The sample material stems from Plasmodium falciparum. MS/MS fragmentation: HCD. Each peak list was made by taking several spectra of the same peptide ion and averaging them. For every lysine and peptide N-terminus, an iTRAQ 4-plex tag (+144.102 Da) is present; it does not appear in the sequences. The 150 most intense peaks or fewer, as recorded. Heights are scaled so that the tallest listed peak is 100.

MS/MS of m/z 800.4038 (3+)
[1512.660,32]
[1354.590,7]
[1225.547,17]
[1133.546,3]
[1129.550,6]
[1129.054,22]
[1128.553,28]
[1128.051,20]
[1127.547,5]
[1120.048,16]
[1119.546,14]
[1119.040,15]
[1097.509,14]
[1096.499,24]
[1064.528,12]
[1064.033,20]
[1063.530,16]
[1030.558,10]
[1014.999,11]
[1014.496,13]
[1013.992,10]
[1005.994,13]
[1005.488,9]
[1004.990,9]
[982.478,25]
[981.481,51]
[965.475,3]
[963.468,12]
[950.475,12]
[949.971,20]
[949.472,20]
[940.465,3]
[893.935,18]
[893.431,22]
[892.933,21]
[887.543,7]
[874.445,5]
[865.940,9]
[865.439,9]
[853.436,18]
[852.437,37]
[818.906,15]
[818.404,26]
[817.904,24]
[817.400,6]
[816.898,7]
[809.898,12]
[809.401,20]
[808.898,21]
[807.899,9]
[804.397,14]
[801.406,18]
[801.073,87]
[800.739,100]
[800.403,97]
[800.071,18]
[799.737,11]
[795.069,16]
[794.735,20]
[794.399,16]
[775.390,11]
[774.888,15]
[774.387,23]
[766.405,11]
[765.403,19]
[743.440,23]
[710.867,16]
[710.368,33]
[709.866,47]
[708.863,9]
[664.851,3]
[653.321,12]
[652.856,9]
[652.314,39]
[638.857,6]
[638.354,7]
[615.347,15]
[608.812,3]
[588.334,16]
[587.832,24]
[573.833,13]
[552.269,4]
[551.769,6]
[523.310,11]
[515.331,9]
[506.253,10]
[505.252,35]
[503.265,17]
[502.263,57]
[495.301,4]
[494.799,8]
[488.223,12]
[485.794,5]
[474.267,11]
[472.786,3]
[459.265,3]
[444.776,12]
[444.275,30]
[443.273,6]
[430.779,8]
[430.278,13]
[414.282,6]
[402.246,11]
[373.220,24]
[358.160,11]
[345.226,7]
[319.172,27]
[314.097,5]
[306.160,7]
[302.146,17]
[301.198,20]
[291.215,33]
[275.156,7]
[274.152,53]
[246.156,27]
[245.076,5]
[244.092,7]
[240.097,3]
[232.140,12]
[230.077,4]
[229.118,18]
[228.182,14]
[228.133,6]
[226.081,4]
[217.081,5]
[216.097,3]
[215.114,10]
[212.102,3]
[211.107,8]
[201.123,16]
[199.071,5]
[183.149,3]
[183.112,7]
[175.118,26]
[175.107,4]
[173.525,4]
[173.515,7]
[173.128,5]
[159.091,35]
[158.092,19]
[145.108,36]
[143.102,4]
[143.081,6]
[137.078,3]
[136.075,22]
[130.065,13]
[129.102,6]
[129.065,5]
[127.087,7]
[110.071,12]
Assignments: cleaved tag = 145.108; y1-NH3 = 158.092; imm. W = 159.091; internal SL-CO = 173.128; y1 = 175.118; internal SL-H2O = 183.112; internal ES-H2O = 199.071; internal SL = 201.123; internal VE-H2O = 211.107; y2-NH3 = 215.114; internal ES = 217.081; internal VE = 229.118; y2 = 232.140; internal ED = 245.076; a1 = 246.156; b1 = 274.152; b1 isotope = 275.156; y3-NH3 = 302.146; y3 = 319.172; a2 = 345.226; b2 = 373.220; b5^2+ = 444.275; b5^2+ isotope = 444.776; a3 = 474.267; b6-H2O^2+ = 485.794; y4-NH3 = 488.223; b6^2+ = 494.799; b6^2+ isotope = 495.301; b3 = 502.263; b3 isotope = 503.265; y4 = 505.252; y4 isotope = 506.253; internal EIK = 515.331; b7^2+ = 523.310; b8^2+ = 587.832; b8^2+ isotope = 588.334; b4 = 615.347; y5 = 652.314; y5 isotope = 653.321; b10^2+ = 709.866; b10^2+ isotope = 710.368; b10^2+ 2nd isotope = 710.867; y6 = 765.403; y6 isotope = 766.405; b11^2+ = 774.387; b11^2+ isotope = 774.888; b11^2+ 2nd isotope = 775.390; precursor-H2O^3+ = 794.399; precursor-H2O^3+ isotope = 794.735; precursor-H2O^3+ 2nd isotope = 795.069; precursor^3+ = 800.403; precursor^3+ isotope = 800.739; precursor^3+ 2nd isotope = 801.073; precursor^3+ 3rd isotope = 801.406; b12-H2O^2+ = 808.898; b12-H2O^2+ isotope = 809.401; b12-H2O^2+ 2nd isotope = 809.898; b12^2+ = 817.904; b12^2+ isotope = 818.404; b12^2+ 2nd isotope = 818.906; y7 = 852.437; y7 isotope = 853.436; b13-H2O^2+ = 865.439; b13-H2O^2+ isotope = 865.940; b13^2+ = 874.445; b5 = 887.543; y14^2+ = 892.933; y14^2+ isotope = 893.431; y14^2+ 2nd isotope = 893.935; y15-H2O^2+ = 940.465; y15^2+ = 949.472; y15^2+ isotope = 949.971; y15^2+ 2nd isotope = 950.475; y8-H2O = 963.468; y8 = 981.481; y8 isotope = 982.478; y16-H2O^2+ = 1004.990; y16-H2O^2+ isotope = 1005.488; y16-H2O^2+ 2nd isotope = 1005.994; y16^2+ = 1013.992; y16^2+ isotope = 1014.496; y16^2+ 2nd isotope = 1014.999; y17^2+ = 1063.530; y17^2+ isotope = 1064.033; y17^2+ 2nd isotope = 1064.528; y9 = 1096.499; y9 isotope = 1097.509; y10 = 1225.547; y11 = 1354.590; y13 = 1512.660
Best candidate: EVEIKTGEEDESLFWSGR
P(correct): 99%
Chemical formula: C100[13C]6H163N25[15N]2O36
Explained intensity: 77%